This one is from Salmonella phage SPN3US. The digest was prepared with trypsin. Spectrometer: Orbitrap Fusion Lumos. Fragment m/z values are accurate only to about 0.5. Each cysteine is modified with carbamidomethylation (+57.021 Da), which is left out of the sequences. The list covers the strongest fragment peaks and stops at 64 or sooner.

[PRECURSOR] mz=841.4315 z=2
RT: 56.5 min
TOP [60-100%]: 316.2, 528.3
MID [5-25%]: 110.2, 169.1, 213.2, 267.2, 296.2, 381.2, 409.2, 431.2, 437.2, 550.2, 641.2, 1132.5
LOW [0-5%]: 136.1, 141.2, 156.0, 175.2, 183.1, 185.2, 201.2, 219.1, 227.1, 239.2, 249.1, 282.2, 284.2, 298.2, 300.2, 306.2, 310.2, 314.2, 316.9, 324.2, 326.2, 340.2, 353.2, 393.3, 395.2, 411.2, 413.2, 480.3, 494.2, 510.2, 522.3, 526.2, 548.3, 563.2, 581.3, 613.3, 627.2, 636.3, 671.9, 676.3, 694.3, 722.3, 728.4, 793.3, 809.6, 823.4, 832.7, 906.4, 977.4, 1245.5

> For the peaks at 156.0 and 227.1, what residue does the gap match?
A difference of 71.1 is observed; it matches alanine (A), residue mass 71.0.

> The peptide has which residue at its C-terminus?
Residue: histidine (H).

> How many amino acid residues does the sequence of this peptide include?
16 residues.

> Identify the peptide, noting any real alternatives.
HEGIIPALESSHALAH, 0.90

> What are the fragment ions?
156.0 is y1, 227.1 is y2, 411.2 is y4, 722.3 is y7, 1132.5 is y11, 267.2 is b2, 324.2 is b3, 437.2 is b4, 550.2 is b5, 249.1 is b2-H2O, 239.2 is a2, 296.2 is a3, 409.2 is a4, 522.3 is a5

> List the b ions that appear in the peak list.
b2, b3, b4 and b5.